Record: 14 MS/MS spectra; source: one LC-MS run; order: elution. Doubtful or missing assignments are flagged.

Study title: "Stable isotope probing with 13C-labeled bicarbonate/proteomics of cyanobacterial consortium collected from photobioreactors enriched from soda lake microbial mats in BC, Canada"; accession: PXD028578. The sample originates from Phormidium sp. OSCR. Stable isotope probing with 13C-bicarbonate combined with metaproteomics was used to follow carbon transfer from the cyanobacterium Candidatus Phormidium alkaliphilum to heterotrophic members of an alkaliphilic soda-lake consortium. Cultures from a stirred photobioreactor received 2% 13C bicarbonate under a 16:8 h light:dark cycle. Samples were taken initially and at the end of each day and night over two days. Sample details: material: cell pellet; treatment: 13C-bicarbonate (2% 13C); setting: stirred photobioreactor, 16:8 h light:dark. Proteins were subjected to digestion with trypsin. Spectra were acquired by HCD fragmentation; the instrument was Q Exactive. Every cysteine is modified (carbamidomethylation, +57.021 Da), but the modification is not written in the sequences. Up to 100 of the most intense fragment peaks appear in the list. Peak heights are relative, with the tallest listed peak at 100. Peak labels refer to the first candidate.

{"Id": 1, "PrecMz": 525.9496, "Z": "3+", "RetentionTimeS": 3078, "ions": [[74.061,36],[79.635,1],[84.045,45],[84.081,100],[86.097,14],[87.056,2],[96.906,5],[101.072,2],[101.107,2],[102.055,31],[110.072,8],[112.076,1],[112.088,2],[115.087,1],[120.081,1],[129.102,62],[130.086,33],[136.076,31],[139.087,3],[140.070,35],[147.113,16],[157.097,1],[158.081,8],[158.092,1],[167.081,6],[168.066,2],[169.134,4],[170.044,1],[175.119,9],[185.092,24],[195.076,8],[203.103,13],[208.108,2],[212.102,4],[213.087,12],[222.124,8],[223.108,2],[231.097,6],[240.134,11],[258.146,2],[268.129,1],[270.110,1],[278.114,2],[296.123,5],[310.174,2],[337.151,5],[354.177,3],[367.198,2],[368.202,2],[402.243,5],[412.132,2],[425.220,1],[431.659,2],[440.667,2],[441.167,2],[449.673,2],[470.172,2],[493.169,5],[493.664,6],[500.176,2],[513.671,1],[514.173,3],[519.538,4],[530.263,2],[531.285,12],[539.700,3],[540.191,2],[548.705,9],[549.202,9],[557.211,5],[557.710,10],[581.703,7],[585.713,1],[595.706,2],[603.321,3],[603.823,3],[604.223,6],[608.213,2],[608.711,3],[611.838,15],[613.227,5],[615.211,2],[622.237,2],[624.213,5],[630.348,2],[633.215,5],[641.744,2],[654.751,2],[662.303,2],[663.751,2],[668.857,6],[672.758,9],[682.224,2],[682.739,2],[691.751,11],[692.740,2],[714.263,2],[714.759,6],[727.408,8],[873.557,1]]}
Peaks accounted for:
84.045 → a1
84.081 → immonium K-NH3
86.097 → immonium L/I
87.056 → immonium N
101.072 → immonium Q
101.107 → immonium K
102.055 → immonium E
112.088 → immonium R-NH3
158.092 → y1-NH3
175.119 → y1
222.124 → b2-H2O
223.108 → b2-NH3
240.134 → b2
337.151 → b3-NH3
354.177 → b3
402.243 → y3
425.220 → b7++
531.285 → y4
603.321 → y10-NH3++
603.823 → y10-NH3++ M+1
611.838 → y10++
630.348 → y5
668.857 → y11++
727.408 → y6
ID: [-17.0265]-QKNPNRQPVELNR, 85%

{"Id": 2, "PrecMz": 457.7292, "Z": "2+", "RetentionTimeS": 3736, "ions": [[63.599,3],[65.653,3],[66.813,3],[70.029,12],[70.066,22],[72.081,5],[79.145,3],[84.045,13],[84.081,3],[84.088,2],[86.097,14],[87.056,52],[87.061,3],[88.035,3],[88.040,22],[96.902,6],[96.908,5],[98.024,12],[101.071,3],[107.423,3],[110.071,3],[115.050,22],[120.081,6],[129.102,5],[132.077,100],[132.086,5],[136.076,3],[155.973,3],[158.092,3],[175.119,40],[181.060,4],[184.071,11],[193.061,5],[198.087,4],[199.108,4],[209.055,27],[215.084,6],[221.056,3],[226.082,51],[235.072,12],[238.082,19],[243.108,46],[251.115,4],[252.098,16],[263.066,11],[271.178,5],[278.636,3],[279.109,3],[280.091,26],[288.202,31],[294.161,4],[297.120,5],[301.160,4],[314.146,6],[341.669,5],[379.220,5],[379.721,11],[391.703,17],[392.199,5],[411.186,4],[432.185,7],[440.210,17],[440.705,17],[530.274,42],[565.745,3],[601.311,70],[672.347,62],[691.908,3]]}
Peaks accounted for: nothing assigned
ID: unassigned

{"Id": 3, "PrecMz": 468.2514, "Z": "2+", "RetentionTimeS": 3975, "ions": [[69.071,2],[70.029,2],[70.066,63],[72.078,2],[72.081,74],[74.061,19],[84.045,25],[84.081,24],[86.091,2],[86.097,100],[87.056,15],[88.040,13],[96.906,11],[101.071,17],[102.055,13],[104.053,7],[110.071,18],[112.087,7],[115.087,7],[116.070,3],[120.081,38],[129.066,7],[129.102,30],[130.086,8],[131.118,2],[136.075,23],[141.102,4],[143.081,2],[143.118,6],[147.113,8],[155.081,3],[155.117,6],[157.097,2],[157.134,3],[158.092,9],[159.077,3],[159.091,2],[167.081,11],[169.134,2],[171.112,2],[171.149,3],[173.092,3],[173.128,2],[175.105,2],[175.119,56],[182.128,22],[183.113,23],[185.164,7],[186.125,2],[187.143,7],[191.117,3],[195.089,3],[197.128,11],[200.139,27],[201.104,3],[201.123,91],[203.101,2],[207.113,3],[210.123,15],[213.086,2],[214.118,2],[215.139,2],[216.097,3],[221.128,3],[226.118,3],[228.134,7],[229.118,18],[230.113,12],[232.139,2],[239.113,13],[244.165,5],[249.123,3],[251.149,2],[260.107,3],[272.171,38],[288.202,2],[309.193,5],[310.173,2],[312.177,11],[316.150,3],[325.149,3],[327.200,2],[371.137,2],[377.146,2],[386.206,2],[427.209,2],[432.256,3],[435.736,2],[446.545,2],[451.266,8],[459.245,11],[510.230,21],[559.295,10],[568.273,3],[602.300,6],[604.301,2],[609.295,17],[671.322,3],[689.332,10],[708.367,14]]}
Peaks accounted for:
72.081 → immonium V
84.045 → immonium Q-NH3
88.040 → immonium D
101.071 → a1
112.087 → immonium R-NH3
136.075 → immonium Y
158.092 → y1-NH3
175.119 → y1
200.139 → a2
210.123 → b2-H2O
228.134 → b2
309.193 → b3-H2O
310.173 → b3-NH3
327.200 → b3
459.245 → precursor-H2O++
510.230 → y4
609.295 → y5
708.367 → y6
ID: QVVVGYDR, 45%

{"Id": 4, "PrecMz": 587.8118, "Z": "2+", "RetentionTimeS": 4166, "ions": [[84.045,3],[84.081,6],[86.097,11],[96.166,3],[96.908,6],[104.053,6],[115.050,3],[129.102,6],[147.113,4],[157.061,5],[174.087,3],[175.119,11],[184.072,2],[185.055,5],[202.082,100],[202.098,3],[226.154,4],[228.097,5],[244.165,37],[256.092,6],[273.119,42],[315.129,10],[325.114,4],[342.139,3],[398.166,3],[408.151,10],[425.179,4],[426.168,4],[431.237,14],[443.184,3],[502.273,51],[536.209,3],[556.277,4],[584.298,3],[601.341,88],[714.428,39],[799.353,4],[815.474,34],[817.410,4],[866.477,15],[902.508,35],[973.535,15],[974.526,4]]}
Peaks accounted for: nothing assigned
ID: unassigned

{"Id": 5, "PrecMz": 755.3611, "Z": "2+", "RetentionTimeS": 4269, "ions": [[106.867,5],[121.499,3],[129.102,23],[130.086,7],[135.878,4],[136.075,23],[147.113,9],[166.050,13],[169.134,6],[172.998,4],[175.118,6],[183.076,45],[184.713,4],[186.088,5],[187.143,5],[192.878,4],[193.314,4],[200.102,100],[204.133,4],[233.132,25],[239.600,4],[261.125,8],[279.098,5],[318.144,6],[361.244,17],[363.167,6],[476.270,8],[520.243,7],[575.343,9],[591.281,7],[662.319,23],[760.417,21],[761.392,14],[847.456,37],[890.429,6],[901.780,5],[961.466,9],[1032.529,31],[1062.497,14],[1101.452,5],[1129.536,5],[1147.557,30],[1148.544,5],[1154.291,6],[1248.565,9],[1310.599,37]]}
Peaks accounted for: nothing assigned
ID: not identified

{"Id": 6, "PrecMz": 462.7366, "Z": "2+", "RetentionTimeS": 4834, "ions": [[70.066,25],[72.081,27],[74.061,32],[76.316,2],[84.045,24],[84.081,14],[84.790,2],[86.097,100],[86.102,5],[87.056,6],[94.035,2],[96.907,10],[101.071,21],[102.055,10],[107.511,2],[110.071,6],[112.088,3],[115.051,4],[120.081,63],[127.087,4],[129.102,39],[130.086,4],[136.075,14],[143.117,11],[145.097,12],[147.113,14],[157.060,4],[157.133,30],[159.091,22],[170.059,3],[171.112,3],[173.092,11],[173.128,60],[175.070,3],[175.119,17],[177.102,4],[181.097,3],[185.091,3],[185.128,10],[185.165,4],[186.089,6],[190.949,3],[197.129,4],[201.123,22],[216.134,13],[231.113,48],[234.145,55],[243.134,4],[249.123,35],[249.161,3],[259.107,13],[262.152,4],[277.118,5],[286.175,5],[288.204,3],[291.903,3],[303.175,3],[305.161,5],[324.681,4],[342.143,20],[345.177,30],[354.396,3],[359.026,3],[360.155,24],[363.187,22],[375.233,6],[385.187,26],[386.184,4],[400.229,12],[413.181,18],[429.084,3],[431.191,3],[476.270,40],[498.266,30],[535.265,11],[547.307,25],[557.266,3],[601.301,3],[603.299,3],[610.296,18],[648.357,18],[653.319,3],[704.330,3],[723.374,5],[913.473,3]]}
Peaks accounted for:
74.061 → immonium T
84.045 → immonium E-H2O
84.081 → immonium K-NH3
86.097 → immonium L/I
102.055 → a1
120.081 → immonium F
129.102 → y1-H2O
130.086 → y1-NH3
147.113 → y1
216.134 → y2-H2O
234.145 → y2
249.123 → a2
259.107 → b2-H2O
277.118 → b2
286.175 → internal TAL
324.681 → y6++
345.177 → y3-H2O
360.155 → b3-H2O
363.187 → y3
431.191 → b4-H2O
476.270 → y4
547.307 → y5
648.357 → y6
ID: EFTALESK, 95%

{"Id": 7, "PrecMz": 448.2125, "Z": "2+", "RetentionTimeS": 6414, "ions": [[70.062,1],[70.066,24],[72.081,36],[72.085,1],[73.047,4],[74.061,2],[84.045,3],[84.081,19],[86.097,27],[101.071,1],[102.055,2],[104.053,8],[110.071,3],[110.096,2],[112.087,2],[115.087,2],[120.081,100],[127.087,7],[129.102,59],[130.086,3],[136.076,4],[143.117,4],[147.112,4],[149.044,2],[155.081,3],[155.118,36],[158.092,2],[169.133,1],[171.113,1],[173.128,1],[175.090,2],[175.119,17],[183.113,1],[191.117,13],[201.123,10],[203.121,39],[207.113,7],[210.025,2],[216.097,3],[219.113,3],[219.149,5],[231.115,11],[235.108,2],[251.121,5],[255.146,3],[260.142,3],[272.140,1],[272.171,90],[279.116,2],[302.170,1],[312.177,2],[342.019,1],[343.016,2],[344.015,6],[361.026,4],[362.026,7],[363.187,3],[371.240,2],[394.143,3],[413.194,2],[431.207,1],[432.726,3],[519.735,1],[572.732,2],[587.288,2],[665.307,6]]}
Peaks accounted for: nothing assigned
ID: no peptide assigned

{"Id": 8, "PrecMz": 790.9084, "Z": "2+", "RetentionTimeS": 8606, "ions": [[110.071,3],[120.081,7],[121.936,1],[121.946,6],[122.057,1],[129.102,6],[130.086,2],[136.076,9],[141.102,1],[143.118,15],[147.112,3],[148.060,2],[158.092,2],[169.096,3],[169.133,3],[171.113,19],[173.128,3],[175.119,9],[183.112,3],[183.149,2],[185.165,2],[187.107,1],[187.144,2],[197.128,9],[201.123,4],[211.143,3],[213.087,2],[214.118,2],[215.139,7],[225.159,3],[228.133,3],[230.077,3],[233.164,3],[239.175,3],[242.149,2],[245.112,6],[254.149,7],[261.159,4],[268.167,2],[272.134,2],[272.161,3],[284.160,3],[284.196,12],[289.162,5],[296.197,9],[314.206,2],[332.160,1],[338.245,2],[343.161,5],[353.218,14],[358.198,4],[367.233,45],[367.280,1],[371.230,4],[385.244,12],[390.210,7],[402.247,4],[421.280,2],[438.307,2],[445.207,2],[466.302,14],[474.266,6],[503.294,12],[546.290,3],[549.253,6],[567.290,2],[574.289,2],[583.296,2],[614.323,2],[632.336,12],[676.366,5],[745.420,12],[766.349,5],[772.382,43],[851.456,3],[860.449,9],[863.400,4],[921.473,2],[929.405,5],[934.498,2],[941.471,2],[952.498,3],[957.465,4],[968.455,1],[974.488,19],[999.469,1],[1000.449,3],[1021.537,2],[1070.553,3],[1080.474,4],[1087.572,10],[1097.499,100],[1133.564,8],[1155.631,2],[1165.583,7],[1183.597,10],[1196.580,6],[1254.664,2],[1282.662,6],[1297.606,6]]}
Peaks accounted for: nothing assigned
ID: no peptide assigned

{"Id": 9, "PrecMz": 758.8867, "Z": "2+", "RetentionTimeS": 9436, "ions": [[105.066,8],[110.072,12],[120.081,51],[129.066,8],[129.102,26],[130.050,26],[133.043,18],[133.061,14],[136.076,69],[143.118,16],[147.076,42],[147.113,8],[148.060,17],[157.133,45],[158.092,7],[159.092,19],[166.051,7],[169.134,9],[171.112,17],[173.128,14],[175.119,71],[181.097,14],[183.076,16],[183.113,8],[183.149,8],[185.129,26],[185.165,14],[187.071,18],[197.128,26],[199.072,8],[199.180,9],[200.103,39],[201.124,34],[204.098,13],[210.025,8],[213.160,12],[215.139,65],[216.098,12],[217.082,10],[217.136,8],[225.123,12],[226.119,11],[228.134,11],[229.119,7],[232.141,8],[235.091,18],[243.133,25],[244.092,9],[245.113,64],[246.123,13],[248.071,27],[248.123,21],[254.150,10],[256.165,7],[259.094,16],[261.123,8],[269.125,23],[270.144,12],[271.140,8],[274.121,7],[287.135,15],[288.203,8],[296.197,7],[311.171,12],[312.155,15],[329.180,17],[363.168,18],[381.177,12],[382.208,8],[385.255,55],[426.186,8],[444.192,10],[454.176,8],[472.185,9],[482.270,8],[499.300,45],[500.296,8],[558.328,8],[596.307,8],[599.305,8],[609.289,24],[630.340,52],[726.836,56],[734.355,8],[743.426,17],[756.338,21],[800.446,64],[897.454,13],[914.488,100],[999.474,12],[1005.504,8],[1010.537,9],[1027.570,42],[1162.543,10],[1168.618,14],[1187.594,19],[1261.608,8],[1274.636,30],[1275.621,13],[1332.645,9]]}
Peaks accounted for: nothing assigned
ID: not identified

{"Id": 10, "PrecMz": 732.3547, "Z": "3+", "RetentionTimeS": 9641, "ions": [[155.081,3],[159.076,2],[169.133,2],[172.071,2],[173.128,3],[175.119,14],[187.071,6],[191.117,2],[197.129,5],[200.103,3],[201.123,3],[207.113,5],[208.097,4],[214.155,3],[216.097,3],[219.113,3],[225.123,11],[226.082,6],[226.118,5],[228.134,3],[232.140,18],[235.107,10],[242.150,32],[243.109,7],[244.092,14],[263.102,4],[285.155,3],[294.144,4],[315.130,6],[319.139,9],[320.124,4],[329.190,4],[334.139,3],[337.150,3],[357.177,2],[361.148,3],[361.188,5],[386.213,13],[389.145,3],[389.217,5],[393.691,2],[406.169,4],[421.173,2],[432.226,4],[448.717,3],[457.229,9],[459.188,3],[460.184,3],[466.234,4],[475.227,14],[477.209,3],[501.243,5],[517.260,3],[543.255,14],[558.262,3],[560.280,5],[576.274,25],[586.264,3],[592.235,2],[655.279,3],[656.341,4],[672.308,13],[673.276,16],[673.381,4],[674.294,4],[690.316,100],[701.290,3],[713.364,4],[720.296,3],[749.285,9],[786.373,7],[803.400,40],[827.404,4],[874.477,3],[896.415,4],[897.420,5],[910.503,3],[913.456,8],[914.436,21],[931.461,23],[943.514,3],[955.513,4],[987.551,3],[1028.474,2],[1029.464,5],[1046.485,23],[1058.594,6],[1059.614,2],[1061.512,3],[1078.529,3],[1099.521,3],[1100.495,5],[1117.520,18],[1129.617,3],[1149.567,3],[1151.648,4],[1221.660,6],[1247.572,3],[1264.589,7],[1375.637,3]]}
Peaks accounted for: nothing assigned
ID: unassigned

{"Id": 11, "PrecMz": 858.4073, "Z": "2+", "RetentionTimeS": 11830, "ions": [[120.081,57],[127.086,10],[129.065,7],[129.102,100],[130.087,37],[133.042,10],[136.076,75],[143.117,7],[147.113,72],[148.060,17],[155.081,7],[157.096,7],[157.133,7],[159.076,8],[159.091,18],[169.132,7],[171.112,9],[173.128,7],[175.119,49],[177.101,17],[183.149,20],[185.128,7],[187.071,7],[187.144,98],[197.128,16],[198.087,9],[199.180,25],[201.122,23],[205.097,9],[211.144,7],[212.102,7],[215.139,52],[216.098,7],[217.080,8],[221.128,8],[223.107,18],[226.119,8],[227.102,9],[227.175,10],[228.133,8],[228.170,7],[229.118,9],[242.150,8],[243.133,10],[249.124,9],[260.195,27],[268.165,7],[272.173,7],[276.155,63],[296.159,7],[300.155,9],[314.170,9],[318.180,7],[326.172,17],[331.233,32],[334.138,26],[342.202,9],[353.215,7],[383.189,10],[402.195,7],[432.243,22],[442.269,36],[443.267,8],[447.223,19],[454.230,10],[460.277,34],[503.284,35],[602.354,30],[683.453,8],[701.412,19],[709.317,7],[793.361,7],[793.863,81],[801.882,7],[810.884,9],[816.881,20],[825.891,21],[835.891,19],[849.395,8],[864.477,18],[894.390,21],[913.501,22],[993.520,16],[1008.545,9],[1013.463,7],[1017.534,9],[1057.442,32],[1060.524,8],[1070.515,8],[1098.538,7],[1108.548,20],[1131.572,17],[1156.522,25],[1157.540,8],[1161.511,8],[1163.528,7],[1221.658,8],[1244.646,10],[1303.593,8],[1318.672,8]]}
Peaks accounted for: nothing assigned
ID: no peptide assigned

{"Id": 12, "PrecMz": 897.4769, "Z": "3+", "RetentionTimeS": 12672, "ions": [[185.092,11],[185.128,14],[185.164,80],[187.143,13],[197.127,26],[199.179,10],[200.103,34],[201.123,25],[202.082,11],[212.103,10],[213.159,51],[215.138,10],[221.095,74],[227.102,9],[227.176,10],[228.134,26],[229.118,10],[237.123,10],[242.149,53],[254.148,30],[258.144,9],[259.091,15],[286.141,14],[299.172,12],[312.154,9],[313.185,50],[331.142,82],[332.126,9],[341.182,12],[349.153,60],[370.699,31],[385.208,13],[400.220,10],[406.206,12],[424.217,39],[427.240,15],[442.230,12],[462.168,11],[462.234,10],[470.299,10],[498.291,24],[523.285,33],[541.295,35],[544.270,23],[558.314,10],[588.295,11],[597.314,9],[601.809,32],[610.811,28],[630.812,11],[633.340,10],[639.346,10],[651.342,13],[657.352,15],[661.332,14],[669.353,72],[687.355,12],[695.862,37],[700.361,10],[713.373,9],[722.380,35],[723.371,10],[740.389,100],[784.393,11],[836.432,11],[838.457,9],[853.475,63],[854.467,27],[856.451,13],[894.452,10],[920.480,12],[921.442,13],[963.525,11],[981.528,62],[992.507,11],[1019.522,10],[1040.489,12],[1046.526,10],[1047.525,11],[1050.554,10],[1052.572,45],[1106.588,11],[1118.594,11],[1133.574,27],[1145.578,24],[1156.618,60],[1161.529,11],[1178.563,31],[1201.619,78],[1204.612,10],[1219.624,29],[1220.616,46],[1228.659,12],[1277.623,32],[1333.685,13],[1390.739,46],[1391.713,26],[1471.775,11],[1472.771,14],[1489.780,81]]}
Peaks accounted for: nothing assigned
ID: not identified

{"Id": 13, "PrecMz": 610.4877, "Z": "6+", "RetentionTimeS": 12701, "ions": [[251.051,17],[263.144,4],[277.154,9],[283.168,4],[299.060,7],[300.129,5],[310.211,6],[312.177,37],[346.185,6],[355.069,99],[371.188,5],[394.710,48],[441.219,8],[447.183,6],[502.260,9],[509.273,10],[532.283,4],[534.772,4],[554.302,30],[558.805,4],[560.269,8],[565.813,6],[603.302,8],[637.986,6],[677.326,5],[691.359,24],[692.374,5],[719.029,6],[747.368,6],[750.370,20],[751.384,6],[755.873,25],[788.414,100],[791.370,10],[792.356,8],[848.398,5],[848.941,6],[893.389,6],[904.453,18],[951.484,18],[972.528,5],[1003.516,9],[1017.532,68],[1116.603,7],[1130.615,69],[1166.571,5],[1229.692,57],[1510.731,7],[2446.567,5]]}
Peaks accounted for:
277.154 → internal YL
300.129 → internal GGQG
312.177 → y2
346.185 → y5++
394.710 → y6++
441.219 → y3
447.183 → internal PFSD
509.273 → b9++
554.302 → y4
560.269 → internal PFSDI
565.813 → b10++
691.359 → y5
747.368 → y12-NH3++
755.873 → y12++
788.414 → y6
951.484 → y7
1017.532 → b9
1130.615 → b10
1229.692 → b11
1510.731 → y12
ID: LLLDHPNVDIVYLGGQGSAGKPFSDIYPHLEHR, 90%

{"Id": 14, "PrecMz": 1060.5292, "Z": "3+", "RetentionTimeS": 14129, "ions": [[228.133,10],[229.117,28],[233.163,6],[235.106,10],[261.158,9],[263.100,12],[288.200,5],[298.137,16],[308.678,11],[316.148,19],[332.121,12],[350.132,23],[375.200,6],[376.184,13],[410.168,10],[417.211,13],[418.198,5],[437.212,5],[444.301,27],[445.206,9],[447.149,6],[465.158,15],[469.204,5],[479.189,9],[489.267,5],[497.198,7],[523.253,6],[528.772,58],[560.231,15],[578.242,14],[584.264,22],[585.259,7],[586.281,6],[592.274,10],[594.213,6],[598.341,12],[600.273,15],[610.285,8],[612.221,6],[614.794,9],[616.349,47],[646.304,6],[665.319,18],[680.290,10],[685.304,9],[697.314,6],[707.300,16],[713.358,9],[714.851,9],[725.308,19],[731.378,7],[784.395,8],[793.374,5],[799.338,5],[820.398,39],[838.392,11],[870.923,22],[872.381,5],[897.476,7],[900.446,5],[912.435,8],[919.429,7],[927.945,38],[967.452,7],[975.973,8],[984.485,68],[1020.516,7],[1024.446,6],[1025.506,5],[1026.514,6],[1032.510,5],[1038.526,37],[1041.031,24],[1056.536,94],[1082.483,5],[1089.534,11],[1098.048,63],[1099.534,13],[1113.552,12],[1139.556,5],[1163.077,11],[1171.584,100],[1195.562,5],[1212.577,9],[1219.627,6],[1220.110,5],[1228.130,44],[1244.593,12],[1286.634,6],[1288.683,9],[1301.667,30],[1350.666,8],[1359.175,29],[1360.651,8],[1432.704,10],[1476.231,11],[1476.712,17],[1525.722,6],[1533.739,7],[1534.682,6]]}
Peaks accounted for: nothing assigned
ID: no peptide assigned